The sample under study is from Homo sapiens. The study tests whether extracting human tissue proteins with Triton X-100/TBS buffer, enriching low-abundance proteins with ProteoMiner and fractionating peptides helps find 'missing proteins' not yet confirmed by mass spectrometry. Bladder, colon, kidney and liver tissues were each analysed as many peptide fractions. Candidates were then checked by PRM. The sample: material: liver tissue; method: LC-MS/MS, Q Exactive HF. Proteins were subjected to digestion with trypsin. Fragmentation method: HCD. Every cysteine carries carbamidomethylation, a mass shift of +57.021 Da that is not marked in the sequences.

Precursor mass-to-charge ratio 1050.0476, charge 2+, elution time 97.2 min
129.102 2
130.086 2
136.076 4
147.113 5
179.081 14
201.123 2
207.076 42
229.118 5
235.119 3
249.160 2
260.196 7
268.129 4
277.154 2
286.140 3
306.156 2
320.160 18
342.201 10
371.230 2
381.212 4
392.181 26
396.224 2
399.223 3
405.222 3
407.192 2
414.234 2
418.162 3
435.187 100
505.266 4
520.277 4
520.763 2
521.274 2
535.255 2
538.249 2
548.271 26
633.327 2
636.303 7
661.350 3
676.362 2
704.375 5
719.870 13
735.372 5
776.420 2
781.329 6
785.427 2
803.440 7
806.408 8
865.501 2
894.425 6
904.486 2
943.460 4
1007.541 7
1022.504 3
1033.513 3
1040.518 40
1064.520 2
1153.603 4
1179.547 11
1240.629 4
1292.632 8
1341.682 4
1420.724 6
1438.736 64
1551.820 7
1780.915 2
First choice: [+43.0058]-YIDLLPTSLPHAVTCDIK, 99%
Molecular formula: C94H151N23O29S
Precursor mass error: +1.8 ppm
Bonds covered: 16 of 17
Protein: Cytochrome P450 2C9 (CYP2C9, P11712)
Residues: 358-375
Measured neutral mass: 2098.081 Da
Order not shown by the fragments: C15-D16
Explained peaks: 129.102 -> y1-H2O | 130.086 -> y1-NH3 | 136.076 -> imm. Y | 147.113 -> y1 | 179.081 -> a1 | 201.123 -> int(SL) | 207.076 -> b1 | 229.118 -> int(ID) | 235.119 -> int(PH) | 260.196 -> y2 | 268.129 -> int(PTS-H2O) | 286.140 -> int(PTS) | 306.156 -> int(PHA) | 320.160 -> b2 | 342.201 -> int(IDL) | 399.223 -> int(LPTS) | 405.222 -> int(PHAV) | 407.192 -> a3 | 435.187 -> b3 | 520.277 -> a4 | 520.763 -> y9(2+) | 535.255 -> y4 | 548.271 -> b4 | 636.303 -> y5 | 661.350 -> b5 | 719.870 -> y13(2+) | 735.372 -> y6 | 776.420 -> y14(2+) | 806.408 -> y7 | 943.460 -> y8 | 1022.504 -> y9-H2O | 1040.518 -> y9 | 1153.603 -> y10 | 1240.629 -> y11 | 1341.682 -> y12 | 1420.724 -> y13-H2O | 1438.736 -> y13 | 1551.820 -> y14